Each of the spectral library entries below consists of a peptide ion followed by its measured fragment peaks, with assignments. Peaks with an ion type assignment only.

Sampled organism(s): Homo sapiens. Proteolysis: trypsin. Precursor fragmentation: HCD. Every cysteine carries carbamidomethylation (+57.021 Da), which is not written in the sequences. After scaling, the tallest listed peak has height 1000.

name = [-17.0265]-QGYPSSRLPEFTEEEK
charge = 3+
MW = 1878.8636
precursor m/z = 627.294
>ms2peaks
102.06=124 <E immonium>
120.08=326 <F immonium>
129.10=236 <y1-H2O>
130.09=115 <y1-NH3>
136.08=1000 <Y immonium>
147.11=265 <y1>
157.10=80 <internal PS-CO>
185.09=38 <internal PS>
227.10=93 <internal PE>
258.15=104 <y2-H2O>
276.15=131 <y2>
304.13=103 <a3>
340.19=28 <internal LPE>
387.19=68 <y3-H2O>
405.20=28 <y3>
428.23=51 <internal PSSR>
504.73=29 <y8^2>
516.92=333 <y13^3>
534.24=29 <y4>
541.31=38 <internal PSSRL>
635.29=167 <y5>
682.84=173 <y11^2>
717.35=86 <y12-H2O^2>
726.35=466 <y12^2>
726.86=515 <y12^2 M+1>
731.35=50 <a7>
759.34=119 <b7>
766.38=51 <y13-NH3^2>
774.88=539 <y13^2>
782.36=95 <y6>
872.42=99 <b8>
1008.45=136 <y8>
$$$$
Probability: 99%

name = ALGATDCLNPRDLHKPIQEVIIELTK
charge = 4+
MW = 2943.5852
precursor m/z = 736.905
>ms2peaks
101.07=72 <Q immonium>
110.07=76 <H immonium>
129.10=162 <y1-H2O>
130.09=32 <y1-NH3>
147.11=112 <y1>
157.13=1000 <a2>
183.15=82 <internal PI-CO>
185.13=371 <b2>
211.14=33 <internal PI>
230.11=30 <internal GAT>
242.15=226 <b3>
248.16=121 <y2>
361.24=62 <y3>
468.25=30 <internal PIQE>
641.89=126 <y11^2>
705.93=122 <y12^2>
716.45=54 <y6>
747.42=32 <internal PRDLHK>
806.11=61 <y20^3>
831.00=62 <y14^2>
844.45=73 <y21^3>
844.79=149 <y21^3 M+1>
878.14=133 <y22^3>
878.48=342 <y22^3 M+1>
901.82=56 <y23^3>
920.83=441 <y24^3>
921.16=917 <y24^3 M+1>
1072.62=100 <y9>
1282.76=305 <y11>
$$$$
Probability: 99%